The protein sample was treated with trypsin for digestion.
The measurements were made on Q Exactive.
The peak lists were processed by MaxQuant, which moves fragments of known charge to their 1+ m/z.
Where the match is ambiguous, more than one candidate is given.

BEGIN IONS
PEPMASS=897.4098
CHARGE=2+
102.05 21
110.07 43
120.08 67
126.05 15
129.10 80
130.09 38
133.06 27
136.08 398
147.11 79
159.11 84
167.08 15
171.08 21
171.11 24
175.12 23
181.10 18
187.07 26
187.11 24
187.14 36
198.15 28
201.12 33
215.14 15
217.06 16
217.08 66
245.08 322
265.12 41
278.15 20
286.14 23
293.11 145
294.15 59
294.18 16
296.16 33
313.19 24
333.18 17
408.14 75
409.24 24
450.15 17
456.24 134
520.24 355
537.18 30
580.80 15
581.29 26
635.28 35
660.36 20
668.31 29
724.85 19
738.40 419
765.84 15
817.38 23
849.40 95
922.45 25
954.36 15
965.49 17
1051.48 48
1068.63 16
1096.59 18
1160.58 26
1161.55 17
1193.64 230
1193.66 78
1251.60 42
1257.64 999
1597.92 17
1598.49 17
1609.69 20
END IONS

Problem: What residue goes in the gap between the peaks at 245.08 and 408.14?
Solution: The spacing comes out at 163.06. That corresponds to tyrosine (Y), residue mass 163.06.

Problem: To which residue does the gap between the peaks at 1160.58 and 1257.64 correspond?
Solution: Gap of 97.06 observed, consistent with residue mass 97.05 for proline (P).

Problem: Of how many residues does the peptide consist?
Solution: Peptide length = 15 residues.

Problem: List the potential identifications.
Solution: DEYEPPTITIDPEM(ox)K
Assignment confidence: secure
Alternative assignments: none

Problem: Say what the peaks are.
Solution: 1257.64 -> y11 | 136.08 -> immonium Y | 520.24 -> y4 | 245.08 -> b2 | 1193.64 -> y11-CH4SO | 293.11 -> int. EY | 456.24 -> y4-CH4SO | 849.40 -> y7 | 129.10 -> y1-H2O | 147.11 -> y1 | 408.14 -> b3 | 217.08 -> a2 | 294.15 -> y2 | 265.12 -> int. EY-CO | 130.09 -> y1-NH3 | 187.14 -> int. TI-CO | 296.16 -> int. PPT | 537.18 -> b4 | 1160.58 -> y10 | 409.24 -> int. PPTI | 102.05 -> immonium E | 278.15 -> int. PPT-H2O | 1096.59 -> y10-CH4SO | 215.14 -> int. TI

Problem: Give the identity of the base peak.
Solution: Ion: y11. m/z: 1257.64. Corresponds to the last 11 residues (PPTITIDPEMK), charge 1+.

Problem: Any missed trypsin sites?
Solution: None present.

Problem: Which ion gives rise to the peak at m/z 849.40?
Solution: m/z 849.40 = y7; the last 7 residues (TIDPEMK), charge 1+.

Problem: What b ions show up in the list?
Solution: b2, b3 and b4.